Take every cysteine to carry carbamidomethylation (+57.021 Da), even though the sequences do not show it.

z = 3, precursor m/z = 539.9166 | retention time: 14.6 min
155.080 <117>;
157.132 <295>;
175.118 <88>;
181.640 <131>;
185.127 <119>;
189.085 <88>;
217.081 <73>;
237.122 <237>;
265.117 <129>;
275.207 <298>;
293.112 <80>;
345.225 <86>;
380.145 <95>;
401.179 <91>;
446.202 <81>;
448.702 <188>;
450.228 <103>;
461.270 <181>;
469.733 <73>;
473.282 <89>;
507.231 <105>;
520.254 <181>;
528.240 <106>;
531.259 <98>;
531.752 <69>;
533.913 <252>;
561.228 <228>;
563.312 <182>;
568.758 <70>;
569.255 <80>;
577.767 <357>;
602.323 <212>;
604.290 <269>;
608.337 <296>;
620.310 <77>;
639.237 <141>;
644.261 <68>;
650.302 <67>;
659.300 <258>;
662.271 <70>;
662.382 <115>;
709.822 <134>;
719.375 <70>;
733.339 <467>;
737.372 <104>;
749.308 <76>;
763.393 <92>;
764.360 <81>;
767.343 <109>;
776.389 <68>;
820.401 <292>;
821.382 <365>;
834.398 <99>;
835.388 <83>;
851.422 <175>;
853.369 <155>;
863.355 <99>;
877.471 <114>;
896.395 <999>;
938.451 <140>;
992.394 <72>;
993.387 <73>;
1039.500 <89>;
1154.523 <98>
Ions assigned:
275.207  y2 +KK
461.270  y4 +AD
608.337  y5 +F
737.372  y6 +E
851.422  y7 +N
938.451  y8 +S
469.733  y8++
1039.500  y9 +T
520.254  y9++
1154.523  y10 +D
577.767  y10++
659.300  y11++ +Y
709.822  y12++ +T
719.375  y6-H2O
834.398  y7-NH3
568.758  y10-H2O++
569.255  y10-NH3++
446.202  b4-H2O
561.228  b5-H2O
662.271  b6-H2O
749.308  b7-H2O
863.355  b8-H2O
992.394  b9-H2O
533.913  parent-H2O+++
380.145  int(TYD)
Leading candidate: QATYDTSNEFADKK, confident
PTMs: none; Monoisotopic mass: 1616.7318 Da; Matched intensity: 37%; Backbone bonds with an ion: 10 of 13; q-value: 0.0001; Source protein: Sorting nexin MVP1 (MVP1, P40959); Protein positions: 252-265; Taxon: Saccharomyces cerevisiae; Observed mass: 1616.728 Da; Residues whose order the peaks leave open: Q1-A2, A11-D12

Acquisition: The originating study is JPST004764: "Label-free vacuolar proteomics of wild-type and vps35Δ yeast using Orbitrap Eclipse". Sampled organism(s): Saccharomyces cerevisiae. Recorded for this sample: strain: BY4741; material: isolated vacuoles; genotype: vps35 deletion; time: stationary phase. The protease here was trypsin. For these measurements the instrument was Orbitrap Eclipse and fragmentation was done by HCD.